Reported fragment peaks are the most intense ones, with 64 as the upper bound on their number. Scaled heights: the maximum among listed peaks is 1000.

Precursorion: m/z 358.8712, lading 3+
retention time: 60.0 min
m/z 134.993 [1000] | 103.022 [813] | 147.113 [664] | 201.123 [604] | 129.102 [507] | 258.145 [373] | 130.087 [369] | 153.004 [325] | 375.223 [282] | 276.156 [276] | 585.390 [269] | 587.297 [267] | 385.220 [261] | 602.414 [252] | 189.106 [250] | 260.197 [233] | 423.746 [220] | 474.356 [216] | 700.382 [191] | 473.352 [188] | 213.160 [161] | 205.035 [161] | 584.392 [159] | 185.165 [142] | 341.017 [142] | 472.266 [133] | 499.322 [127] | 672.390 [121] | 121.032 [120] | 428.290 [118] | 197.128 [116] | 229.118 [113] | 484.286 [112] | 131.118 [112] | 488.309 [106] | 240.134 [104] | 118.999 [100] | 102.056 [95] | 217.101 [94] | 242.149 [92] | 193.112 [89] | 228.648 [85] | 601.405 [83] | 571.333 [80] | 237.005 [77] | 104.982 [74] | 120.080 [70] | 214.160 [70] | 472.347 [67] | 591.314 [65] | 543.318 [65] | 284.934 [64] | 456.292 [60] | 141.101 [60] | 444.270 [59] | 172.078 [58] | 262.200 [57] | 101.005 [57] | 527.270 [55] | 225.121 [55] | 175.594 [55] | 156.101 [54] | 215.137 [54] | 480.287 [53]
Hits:
1) DIRVCLVEK | 99%
Chemical formula: C46H83N13O14S
Mass error: +1.4 ppm
Backbone bonds with an ion: 8 of 8
Protein match: Electron transfer flavoprotein-ubiquinone oxidoreductase, mitochondrial (Etfdh, Q921G7)
Observed mass: 1073.592 Da
Peak annotations:
y1	147.11
y2	276.16
y3	375.22
y4	488.31
y5	591.31
y7++	423.75
y8++	480.29
b2	229.12
b3	385.22
b3++	193.11
b4	484.29
b5	587.30
b6	700.38
y1-H2O	129.10
y1-NH3	130.09
y2-H2O	258.15
a2	201.12
a4	456.29
a6	672.39
int. IRVC	472.27
Imm-E	102.06

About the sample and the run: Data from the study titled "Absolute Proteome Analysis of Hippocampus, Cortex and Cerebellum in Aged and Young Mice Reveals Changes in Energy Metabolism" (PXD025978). Species of origin: Mus musculus. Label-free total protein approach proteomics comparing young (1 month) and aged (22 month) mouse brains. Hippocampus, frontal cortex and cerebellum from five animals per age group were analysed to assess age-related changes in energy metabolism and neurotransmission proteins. Experimental condition: strain: C57BL/10J; extract: SDS lysate, MED FASP LysC and trypsin digest. The proteins were cleaved with trypsin. Fragmentation by HCD; spectra measured on Q Exactive HF.